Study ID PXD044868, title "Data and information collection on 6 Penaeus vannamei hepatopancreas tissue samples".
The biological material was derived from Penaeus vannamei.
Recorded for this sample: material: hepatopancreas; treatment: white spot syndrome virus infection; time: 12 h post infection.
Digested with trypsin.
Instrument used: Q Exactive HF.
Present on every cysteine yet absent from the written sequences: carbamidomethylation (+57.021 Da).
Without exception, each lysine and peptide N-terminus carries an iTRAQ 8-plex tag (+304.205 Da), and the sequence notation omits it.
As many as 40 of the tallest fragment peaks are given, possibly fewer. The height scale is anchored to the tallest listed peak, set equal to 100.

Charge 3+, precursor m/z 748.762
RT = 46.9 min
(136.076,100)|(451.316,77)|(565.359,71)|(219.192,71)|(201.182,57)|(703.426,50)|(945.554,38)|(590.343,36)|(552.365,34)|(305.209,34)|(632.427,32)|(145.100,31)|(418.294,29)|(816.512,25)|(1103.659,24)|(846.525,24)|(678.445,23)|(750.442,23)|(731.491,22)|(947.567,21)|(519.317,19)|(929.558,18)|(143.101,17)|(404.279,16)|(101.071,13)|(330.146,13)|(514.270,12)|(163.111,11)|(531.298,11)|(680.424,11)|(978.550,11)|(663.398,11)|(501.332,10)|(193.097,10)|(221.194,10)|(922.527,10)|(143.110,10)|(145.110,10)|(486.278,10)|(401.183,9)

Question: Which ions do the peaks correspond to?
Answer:
ion	m/z
y1	451.316
y2	565.359
y3	678.445
y6	978.550
b1	418.294
b3	632.427
b4	731.491
b5	846.525
b6	947.567
b8	1103.659
b2-H2O	501.332
b6-H2O	929.558
immonium Q	101.071
immonium Y	136.076
intact tag	305.209

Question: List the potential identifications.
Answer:
1. LTIVDTVGYGDQINK | very strong